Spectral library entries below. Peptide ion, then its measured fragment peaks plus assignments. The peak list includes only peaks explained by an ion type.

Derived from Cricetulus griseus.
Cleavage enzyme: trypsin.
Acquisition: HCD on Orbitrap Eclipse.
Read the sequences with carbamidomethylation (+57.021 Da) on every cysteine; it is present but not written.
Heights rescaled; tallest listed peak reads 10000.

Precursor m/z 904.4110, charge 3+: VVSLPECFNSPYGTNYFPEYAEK
MZ=736.352|INT=10000 y6
MZ=268.165|INT=4848 b3-H2O
MZ=883.417|INT=4630 y7
MZ=286.175|INT=3530 b3
MZ=199.143|INT=2578 b2
MZ=1046.485|INT=2343 b9
MZ=1318.592|INT=2281 y11
MZ=735.273|INT=2151 int. PECFNS
MZ=1578.699|INT=2094 y13
MZ=381.249|INT=1724 b4-H2O
MZ=789.858|INT=1608 y13 2+
MZ=1160.516|INT=1418 y9
MZ=510.256|INT=1353 y4
MZ=227.102|INT=1336 int. PE
MZ=1148.487|INT=1297 y19-NH3 2+
MZ=648.242|INT=1182 int. PECFN
MZ=347.191|INT=1139 y3
MZ=387.133|INT=1089 int. PEC
MZ=1133.519|INT=1063 b10
MZ=1561.674|INT=1030 y13-NH3
MZ=233.128|INT=896 int. PY-CO
MZ=1301.574|INT=867 y11-NH3
MZ=1261.568|INT=834 y10
MZ=590.244|INT=815 int. PEYAE
MZ=1157.000|INT=771 y19 2+
MZ=442.214|INT=636 y7 2+
MZ=461.201|INT=621 int. PEYA
MZ=1147.983|INT=619 y19-H2O 2+
MZ=1115.516|INT=617 b10-H2O
MZ=371.264|INT=579 a4
MZ=261.122|INT=556 int. PY
MZ=781.356|INT=496 y13-NH3 2+
MZ=399.258|INT=478 b4
MZ=1300.584|INT=468 y11-H2O
MZ=318.143|INT=468 int. PYG
Match probability: 0.99

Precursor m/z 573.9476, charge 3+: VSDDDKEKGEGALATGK
MZ=811.387|INT=10000 y16 2+ isotope
MZ=810.888|INT=9202 y16 2+
MZ=767.378|INT=3659 y15 2+
MZ=540.928|INT=2997 y16 3+
MZ=159.113|INT=2991 a2
MZ=187.108|INT=2143 b2
MZ=709.858|INT=1988 y14 2+
MZ=305.181|INT=1594 y3
MZ=617.361|INT=1579 y7
MZ=594.827|INT=1400 y12 2+
MZ=803.423|INT=1300 y9
MZ=758.368|INT=1139 y15-H2O 2+
MZ=376.216|INT=942 y4
MZ=701.352|INT=892 y14-NH3 2+
MZ=789.328|INT=876 b7
Match probability: 0.99

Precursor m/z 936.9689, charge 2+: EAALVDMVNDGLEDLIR
MZ=1389.661|INT=10000 y12
MZ=1044.528|INT=6802 y9
MZ=272.123|INT=5581 b3
MZ=1488.730|INT=5435 y13
MZ=1143.594|INT=3979 y10
MZ=815.459|INT=3501 y7
MZ=385.206|INT=2959 b4
MZ=1274.654|INT=2908 y11
MZ=930.490|INT=1956 y8
MZ=175.119|INT=1576 y1
MZ=357.213|INT=1410 a4
MZ=367.198|INT=1237 b4-H2O
MZ=599.304|INT=1128 b6
MZ=201.087|INT=1100 b2
MZ=645.352|INT=1013 y5
MZ=484.276|INT=1006 b5
MZ=516.313|INT=971 y4
MZ=1027.509|INT=939 y9-NH3
MZ=254.114|INT=881 b3-H2O
MZ=730.343|INT=757 b7
MZ=173.092|INT=646 a2
MZ=581.291|INT=627 b6-H2O
MZ=355.234|INT=556 int. AALV
MZ=157.134|INT=532 int. AL-CO
MZ=401.285|INT=529 y3
MZ=185.127|INT=518 int. AL
MZ=244.133|INT=374 a3
Match probability: 0.99